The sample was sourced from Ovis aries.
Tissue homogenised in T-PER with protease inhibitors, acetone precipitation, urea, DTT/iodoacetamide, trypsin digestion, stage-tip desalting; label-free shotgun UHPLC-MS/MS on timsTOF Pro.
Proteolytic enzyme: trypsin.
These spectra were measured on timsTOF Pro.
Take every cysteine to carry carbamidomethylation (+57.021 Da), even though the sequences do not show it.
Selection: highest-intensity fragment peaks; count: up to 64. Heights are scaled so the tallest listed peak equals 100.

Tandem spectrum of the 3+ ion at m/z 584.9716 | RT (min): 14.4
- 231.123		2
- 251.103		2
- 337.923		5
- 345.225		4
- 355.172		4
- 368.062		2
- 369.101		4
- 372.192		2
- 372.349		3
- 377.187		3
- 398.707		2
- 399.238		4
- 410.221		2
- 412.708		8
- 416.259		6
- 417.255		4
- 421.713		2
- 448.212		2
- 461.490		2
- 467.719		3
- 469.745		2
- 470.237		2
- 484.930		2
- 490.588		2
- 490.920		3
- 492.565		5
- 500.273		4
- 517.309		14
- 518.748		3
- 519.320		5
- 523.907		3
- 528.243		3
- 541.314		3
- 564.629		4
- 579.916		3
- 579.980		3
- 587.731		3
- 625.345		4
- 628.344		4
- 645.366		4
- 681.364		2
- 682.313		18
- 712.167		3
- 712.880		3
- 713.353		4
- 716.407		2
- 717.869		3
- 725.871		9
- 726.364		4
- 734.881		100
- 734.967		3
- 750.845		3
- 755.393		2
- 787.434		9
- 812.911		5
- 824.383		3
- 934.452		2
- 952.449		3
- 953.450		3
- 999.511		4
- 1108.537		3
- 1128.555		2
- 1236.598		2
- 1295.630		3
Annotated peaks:
ion	m/z
y3 +GLR	345.225
y4 +A	416.259
y5 +T	517.309
y6 +Q	645.366
y7 +A	716.407
y8 +A	787.434
y10 +PD	999.511
y10^2+	500.273
y11 +E	1128.555
y14^2+ +PSR	734.881
y16^2+ +GV	812.911
b7	625.345
b12	1108.537
b13 +Q	1236.598
y4-NH3	399.238
y6-NH3	628.344
y14-H2O^2+	725.871
y14-NH3^2+	726.364
int. PSRE	470.237
int. PSREPD	682.313
Sequences that fit: {"AGGVPSREPDAAQTAGLR": 0.99}
Mods: none | Chemical formula: C72H121N25O26 | Mass error: +0.9 ppm | Share of listed intensity explained: 61% | Backbone bonds with an ion: 10 of 17 | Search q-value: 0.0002 | Order taken from the database: A1-G2, G3-V4, P5-R7, P9-D10, G16-R18